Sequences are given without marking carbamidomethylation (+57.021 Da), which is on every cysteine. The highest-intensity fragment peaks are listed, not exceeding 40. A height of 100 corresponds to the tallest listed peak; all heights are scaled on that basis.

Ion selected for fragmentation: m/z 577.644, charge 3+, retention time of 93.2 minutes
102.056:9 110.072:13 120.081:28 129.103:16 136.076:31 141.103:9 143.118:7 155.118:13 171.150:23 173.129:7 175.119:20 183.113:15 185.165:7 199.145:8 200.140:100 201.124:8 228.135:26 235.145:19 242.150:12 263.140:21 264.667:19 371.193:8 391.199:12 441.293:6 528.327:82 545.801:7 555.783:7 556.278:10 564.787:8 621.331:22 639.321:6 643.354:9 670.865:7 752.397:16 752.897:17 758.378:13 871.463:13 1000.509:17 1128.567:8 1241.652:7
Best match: NIYVLQELDN(deam)PGAKR
Est. probability: 99%
Mods: deamidation on N10
Elemental formula: C76H123N21O25
Explained intensity: 75%
Bond coverage: 10 of 14
Species: Homo sapiens
Ions assigned:
175.119,y1 +R
528.327,y5
264.667,y5++
643.354,y6 +N(deam)
758.378,y7 +D
871.463,y8 +L
1000.509,y9 +E
1128.567,y10 +Q
564.787,y10++
1241.652,y11 +L
621.331,y11++
670.865,y12++ +V
752.397,y13++ +Y
228.135,b2 +NI
391.199,b3 +Y
555.783,y10-H2O++
556.278,y10-NH3++
200.140,a2
235.145,internal YV-CO
242.150,internal LQ
263.140,internal YV
371.193,internal LQE
102.056,E immonium
136.076,Y immonium
752.897,y13++ iso1

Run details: Sample species: Homo sapiens. Triple SILAC (Lys0/Arg0, Lys4/Arg6, Lys8/Arg10) labelling; phosphopeptides enriched by SCX fractionation with TiO2 or by phosphotyrosine immunoprecipitation; proteome fractionated into 10 fractions; TrkA interactome pull-down; LC-MS/MS on Q Exactive. Experimental condition: strain: SH-SY5Y; material: cells; genotype: tetracycline-inducible TrkA expression, induced; treatment: NGF, unstimulated control (SILAC mix); method: Q Exactive, triple SILAC labelling; extract: TrkA interactome pull-down; silac time points: 0, 5, 10 min. Proteolysis was carried out with trypsin. Precursors were fragmented using HCD.